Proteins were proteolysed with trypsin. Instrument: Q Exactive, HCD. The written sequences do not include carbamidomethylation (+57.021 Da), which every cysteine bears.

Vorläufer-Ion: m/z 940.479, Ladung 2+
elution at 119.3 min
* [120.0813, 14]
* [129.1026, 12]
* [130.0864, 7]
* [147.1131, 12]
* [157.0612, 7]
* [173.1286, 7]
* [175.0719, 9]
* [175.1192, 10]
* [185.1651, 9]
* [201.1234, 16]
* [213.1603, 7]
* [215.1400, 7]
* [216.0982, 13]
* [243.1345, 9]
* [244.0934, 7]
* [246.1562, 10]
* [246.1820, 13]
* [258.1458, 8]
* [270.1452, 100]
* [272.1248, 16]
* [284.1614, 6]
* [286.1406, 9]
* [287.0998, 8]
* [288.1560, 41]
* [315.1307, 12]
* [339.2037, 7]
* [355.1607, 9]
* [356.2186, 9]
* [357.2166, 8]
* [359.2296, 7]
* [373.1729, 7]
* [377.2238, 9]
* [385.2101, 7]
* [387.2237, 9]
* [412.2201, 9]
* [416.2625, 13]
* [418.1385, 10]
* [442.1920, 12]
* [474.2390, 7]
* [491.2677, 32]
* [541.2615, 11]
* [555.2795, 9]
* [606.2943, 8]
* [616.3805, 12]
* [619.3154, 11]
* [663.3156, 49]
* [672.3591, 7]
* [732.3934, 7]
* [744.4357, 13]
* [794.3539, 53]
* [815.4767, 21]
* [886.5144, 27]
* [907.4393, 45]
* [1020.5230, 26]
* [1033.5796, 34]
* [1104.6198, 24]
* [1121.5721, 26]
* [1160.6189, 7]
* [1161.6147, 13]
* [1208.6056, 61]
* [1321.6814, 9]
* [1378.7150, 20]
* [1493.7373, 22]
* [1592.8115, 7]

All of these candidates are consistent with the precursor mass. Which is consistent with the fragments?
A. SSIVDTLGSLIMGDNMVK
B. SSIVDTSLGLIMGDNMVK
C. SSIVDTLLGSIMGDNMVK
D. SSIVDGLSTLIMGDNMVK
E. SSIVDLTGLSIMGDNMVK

Answer: D
Tally of matched b and y ions: 15 for A, 15 for B, 14 for C, 19 for D and 14 for E.

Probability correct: 99%
Fragment matches: 129.1026 y1-H2O, 130.0864 y1-NH3, 147.1131 y1, 157.0612 b2-H2O, 173.1286 int SI-CO, 175.0719 b2, 185.1651 int IV-CO, 201.1234 int SI, 213.1603 int IV, 215.1400 int TL, 246.1820 y2, 258.1458 int GLS, 270.1452 b3-H2O, 272.1248 int VDG, 286.1406 int DGL, 287.0998 int GDN, 288.1560 b3, 359.2296 a4, 373.1729 int DGLS, 377.2238 y3, 385.2101 int IVDG, 387.2237 b4, 418.1385 int MGDN, 474.2390 y4-NH3, 491.2677 y4, 541.2615 b6-H2O, 606.2943 y5, 663.3156 y6, 672.3591 b7, 794.3539 y7, 907.4393 y8, 1020.5230 y9, 1121.5721 y10, 1208.6056 y11, 1321.6814 y12, 1378.7150 y13, 1493.7373 y14, 1592.8115 y15
Another precursor seems to contribute: TNLTIKDFDLIEANEAFAAQSIAVAR, charge 3, m/z 941.16; its peaks: 175.1192 y1, 216.0982 b2, 246.1562 y2, 416.2625 y4, 616.3805 y6, 744.4357 y7, 815.4767 y8, 886.5144 y9, 1033.5796 y10, 1104.6198 y11, 1161.6147 b10